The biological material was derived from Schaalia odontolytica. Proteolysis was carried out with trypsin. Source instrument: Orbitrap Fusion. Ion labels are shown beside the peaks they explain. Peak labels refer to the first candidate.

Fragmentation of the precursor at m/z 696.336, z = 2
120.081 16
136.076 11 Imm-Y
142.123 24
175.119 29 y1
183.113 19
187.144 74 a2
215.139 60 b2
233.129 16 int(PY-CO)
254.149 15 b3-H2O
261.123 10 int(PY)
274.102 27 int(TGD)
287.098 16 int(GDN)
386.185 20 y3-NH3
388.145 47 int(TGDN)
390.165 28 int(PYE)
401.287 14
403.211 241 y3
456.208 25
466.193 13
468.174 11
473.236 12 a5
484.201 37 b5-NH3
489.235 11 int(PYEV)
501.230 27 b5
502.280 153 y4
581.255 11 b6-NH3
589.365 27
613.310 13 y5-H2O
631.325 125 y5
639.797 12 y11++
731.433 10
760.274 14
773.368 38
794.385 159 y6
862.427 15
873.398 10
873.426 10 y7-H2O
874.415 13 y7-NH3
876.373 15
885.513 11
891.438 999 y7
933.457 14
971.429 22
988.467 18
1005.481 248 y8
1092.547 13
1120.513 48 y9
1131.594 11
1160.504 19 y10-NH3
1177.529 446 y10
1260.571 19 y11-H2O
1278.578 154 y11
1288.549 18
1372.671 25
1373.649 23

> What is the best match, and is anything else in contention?
1. ITGDNPYEVPMR (99%)

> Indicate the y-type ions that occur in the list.
y1, y3, y4, y5, y6, y7, y8, y9, y10 and y11.